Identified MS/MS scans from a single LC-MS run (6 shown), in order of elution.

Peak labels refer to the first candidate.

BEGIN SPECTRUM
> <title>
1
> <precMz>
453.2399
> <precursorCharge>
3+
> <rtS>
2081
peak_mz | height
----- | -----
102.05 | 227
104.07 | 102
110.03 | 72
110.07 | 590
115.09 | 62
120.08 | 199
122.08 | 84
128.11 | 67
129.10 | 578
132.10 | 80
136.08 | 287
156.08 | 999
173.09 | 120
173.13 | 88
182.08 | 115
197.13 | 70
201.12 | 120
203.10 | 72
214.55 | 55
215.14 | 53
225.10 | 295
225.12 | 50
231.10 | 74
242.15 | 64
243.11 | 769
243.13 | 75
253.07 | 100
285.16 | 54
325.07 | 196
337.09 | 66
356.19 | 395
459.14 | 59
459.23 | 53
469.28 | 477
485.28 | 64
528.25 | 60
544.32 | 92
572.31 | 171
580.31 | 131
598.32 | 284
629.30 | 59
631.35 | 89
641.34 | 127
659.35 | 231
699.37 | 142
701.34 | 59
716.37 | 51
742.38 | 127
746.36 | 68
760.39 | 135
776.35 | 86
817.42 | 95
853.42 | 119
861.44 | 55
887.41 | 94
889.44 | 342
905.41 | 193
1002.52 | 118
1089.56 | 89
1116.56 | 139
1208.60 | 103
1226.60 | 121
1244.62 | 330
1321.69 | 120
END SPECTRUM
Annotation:
y1 156.08
y2 243.11
y3 356.19
y4 469.28
y5 598.32
y6 699.37
y10 1116.56
y11 1244.62
b2 242.15
b4 485.28
b5 572.31
b6 659.35
b7 760.39
b8 889.44
b9 1002.52
y2-H2O 225.10
y5-H2O 580.31
b2-NH3 225.12
b6-H2O 641.34
b7-H2O 742.38
a5 544.32
a6 631.35
a8 861.44
internal-LS-CO 173.13
internal-LS 201.12
internal-TE-CO 203.10
internal-EL-CO 215.14
internal-TE 231.10
internal-EL 243.13
internal-QRSS 459.23
immonium E 102.05
immonium H 110.07
Shortlist:
- IQRSSSTELLSH | near certain
Molecular formula: C56H96N18O21
Cleavages seen: 10 of 11

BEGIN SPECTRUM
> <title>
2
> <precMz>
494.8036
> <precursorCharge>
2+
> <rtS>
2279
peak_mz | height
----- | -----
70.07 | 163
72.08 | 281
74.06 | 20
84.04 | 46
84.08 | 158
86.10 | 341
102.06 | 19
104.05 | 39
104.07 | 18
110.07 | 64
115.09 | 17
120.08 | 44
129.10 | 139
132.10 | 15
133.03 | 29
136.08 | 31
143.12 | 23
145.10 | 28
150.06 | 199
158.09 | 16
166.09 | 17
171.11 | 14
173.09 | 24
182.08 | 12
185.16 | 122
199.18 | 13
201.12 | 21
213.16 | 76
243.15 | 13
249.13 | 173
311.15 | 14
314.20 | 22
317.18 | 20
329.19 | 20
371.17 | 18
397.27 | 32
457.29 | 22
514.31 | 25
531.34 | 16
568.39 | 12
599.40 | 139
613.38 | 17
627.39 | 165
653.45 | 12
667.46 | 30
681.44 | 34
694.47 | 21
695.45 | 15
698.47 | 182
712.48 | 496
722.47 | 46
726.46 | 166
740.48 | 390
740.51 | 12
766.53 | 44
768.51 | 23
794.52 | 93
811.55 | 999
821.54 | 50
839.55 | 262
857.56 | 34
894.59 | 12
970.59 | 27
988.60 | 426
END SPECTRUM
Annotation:
y1 150.06
y2 249.13
b2 173.09
b3 329.19
b4 457.29
b5 514.31
b6 627.39
b6^2+ 314.20
b7 740.48
b8 839.55
b7-H2O 722.47
b8-H2O 821.54
a2 145.10
a6 599.40
a7 712.48
a8 811.55
precursor 988.60
immonium V 72.08
immonium T 74.06
immonium K-NH3 84.08
immonium L/I 86.10
immonium M 104.05
Shortlist:
- ATRKGILVM | near certain
Molecular formula: C43H81N13O11S
Cleavages seen: 7 of 8

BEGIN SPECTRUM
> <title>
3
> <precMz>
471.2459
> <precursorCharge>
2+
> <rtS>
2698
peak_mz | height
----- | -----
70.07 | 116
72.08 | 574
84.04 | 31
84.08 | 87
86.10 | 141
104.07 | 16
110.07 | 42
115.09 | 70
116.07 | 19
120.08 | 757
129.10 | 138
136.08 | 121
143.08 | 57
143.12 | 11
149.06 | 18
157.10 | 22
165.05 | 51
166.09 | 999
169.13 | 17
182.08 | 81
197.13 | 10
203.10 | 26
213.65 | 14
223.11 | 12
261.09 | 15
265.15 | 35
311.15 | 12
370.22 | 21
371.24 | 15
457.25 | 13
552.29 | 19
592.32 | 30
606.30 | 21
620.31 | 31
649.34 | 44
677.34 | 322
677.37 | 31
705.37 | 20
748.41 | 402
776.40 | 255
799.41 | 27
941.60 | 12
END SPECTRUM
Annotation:
y1 166.09
y2 265.15
y7 799.41
b2 143.08
b4 370.22
b5 457.25
b6 620.31
b7 677.34
b8 776.40
a2 115.09
a6 592.32
a7 649.34
a8 748.41
internal-GV-CO 129.10
internal-GV 157.10
immonium V 72.08
immonium F 120.08
immonium Y 136.08
Shortlist:
- AAARSYGVF | near certain
Molecular formula: C43H64N12O12
Cleavages seen: 6 of 8

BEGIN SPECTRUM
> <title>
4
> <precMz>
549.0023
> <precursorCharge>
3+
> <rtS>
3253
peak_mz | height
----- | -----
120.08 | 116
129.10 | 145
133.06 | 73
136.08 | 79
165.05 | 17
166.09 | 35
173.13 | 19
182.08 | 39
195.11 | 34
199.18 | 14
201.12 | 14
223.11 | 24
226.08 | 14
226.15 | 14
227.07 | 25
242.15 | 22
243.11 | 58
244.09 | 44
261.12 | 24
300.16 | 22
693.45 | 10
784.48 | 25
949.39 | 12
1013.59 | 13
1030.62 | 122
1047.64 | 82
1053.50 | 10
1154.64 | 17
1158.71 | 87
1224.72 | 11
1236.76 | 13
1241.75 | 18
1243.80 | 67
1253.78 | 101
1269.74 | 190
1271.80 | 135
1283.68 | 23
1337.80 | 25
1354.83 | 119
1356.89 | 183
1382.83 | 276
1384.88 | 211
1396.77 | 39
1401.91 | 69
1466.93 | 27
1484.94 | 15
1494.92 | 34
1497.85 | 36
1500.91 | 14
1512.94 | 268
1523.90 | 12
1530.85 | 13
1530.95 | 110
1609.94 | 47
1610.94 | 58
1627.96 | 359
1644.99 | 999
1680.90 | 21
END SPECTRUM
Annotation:
y1 133.06
y2 261.12
b7 784.48
b9 1030.62
b10 1158.71
b11 1271.80
b12 1384.88
b13 1512.94
y2-H2O 243.11
y2-NH3 244.09
b9-NH3 1013.59
b11-H2O 1253.78
b13-H2O 1494.92
a11 1243.80
a12 1356.89
a13 1484.94
precursor 1644.99
immonium F 120.08
Shortlist:
- ASRLVTRVFKLLQN | very likely
Molecular formula: C74H129N23O19
Cleavages seen: 6 of 13

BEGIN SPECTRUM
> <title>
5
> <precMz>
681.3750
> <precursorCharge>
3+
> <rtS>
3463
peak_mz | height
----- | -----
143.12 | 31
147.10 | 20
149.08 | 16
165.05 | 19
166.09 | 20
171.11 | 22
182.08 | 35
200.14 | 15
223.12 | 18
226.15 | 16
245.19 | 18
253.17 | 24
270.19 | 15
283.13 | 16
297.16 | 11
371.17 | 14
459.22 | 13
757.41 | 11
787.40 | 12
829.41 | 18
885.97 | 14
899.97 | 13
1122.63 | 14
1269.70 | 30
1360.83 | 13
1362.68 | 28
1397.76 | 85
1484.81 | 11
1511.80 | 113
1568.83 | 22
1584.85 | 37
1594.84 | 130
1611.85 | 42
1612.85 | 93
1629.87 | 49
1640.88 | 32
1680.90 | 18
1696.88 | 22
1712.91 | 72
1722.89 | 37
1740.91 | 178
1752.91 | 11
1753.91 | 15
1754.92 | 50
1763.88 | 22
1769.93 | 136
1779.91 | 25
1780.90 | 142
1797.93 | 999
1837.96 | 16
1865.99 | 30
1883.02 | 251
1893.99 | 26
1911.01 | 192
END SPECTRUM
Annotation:
y2 245.19
b2 270.19
b8 1122.63
b9 1269.70
b10 1397.76
b11 1511.80
b12 1612.85
b13 1740.91
b14 1797.93
b15 1911.01
y14-H2O 1754.92
b2-NH3 253.17
b12-H2O 1594.84
b13-H2O 1722.89
b14-H2O 1779.91
b14-NH3 1780.90
b15-NH3 1893.99
a12 1584.85
a13 1712.91
a14 1769.93
a15 1883.02
internal-GL-CO 143.12
internal-GL 171.11
Shortlist:
- IRPLWRHYFQNTQGLI | near certain
Molecular formula: C96H144N28O22
Cleavages seen: 9 of 15

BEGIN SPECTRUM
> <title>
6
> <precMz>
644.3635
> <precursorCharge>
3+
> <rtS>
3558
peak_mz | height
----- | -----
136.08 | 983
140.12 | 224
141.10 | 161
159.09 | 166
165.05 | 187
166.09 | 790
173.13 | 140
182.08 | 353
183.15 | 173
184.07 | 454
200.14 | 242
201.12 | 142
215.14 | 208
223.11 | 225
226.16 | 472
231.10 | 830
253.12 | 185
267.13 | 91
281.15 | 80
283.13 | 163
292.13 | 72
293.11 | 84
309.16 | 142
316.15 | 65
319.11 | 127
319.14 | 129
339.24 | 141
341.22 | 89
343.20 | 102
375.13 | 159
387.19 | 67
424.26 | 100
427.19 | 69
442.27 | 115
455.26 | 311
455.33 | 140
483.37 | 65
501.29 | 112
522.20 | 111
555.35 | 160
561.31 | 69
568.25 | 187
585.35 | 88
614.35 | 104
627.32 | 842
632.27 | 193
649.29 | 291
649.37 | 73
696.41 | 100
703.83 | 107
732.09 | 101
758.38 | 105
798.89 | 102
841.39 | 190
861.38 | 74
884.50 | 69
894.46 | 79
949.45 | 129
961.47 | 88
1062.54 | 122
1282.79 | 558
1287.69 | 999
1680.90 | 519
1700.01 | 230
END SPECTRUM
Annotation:
y1 166.09
y2 223.11
y6 649.29
b3 343.20
b6 614.35
b10^2+ 585.35
b11 1282.79
y3-H2O 319.14
y6-NH3 632.27
immonium W 159.09
Shortlist:
- KVDSIAWKKLLPSQNGF | very likely
Molecular formula: C90H143N23O24
Cleavages seen: 6 of 16

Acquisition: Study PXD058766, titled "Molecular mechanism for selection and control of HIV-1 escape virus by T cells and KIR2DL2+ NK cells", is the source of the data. Species listed for the study: Homo sapiens and Human immunodeficiency virus 1. The peptides were measured without protease digestion. MS instrument: Q Exactive HF.